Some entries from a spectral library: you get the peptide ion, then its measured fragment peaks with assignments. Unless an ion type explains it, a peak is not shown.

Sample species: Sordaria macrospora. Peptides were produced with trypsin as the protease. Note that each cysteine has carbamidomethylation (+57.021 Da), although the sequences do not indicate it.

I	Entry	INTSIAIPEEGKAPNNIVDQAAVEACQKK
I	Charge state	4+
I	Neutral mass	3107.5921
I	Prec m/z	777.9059
Ion m/z	height	label
227.103	23	internal PE
228.134	85	b2
272.161	41	internal SIA
284.159	27	internal TSI-18
302.171	20	internal TSI
311.172	9	b3-18
329.181	21	b3
356.145	19	internal PEE
373.208	56	internal TSIA
385.246	11	internal SIAI
398.203	31	b4-18
416.213	9	b4
487.251	13	y13^3
511.285	10	b5-18
541.261	32	internal PEEGK
563.296	11	y4
582.323	35	b6-18
600.333	10	b6
612.298	49	internal PEEGKA
634.336	35	y5
695.403	30	b7-18
763.376	54	y6
862.440	62	y7
933.483	100	y8
1004.516	64	y9
1115.545	15	y10-17
1132.575	40	y10
1247.603	91	y11
1346.670	64	y12
1784.877	24	y16
1855.923	25	y17
Match probability: 99%

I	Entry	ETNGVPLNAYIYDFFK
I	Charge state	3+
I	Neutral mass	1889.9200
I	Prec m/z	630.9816
Ion m/z	height	label
130.085	6	y1-17
136.076	86	imm. Y
147.112	15	y1
172.072	7	internal NG
183.149	31	internal PL-28
207.113	4	internal AY-28
211.144	15	internal PL
213.087	7	b2-18
235.108	6	internal AY
271.139	3	internal NGV
277.154	9	y2-17
279.098	6	internal YD
294.180	26	y2
325.187	52	internal PLN
327.129	5	b3-18
349.150	6	internal NAY
384.150	45	b4-18
392.180	15	internal IYD
396.223	34	internal PLNA
402.161	10	b4
426.165	16	internal YDF
441.251	34	y3
473.237	11	a5
483.219	21	b5-18
501.232	25	b5
539.251	3	y4-17
555.240	4	internal YIYD
556.276	26	y4
573.233	4	internal YDFF
719.338	100	y5
832.426	72	y6
878.429	6	b9-18
896.443	3	b9
995.488	41	y7
1066.522	10	y8
1067.525	11	y8 isotope
1180.550	10	y9
Match probability: 99%

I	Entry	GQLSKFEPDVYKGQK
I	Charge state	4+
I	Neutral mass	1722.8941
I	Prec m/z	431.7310
Ion m/z	height	label
120.081	24	imm. F
129.102	97	y1-18
130.086	10	y1-17
136.076	27	imm. Y
147.113	17	y1
169.061	31	b2-17
173.129	8	internal LS-28
186.087	36	b2
201.123	5	internal LS
213.087	19	internal PD
216.134	18	internal SK
249.123	15	internal FE-28
277.118	10	internal FE
292.165	6	internal YK
315.166	5	y3-17
332.192	28	y3
363.204	5	internal SKF
460.288	20	y4
492.244	7	internal SKFE
605.805	6	y10^2
606.320	14	y5-17
623.351	37	y5
716.363	12	b13-18^2
722.421	34	y6
837.447	17	y7
917.474	11	y8-17
934.500	100	y8
1045.522	16	y9-18
1063.536	14	y9
1210.610	6	y10
1338.709	7	y11
1425.738	9	y12
1538.822	7	y13
1539.824	12	y13 isotope
1649.852	13	y14-17
1650.855	15	y14-17 isotope
Match probability: 99%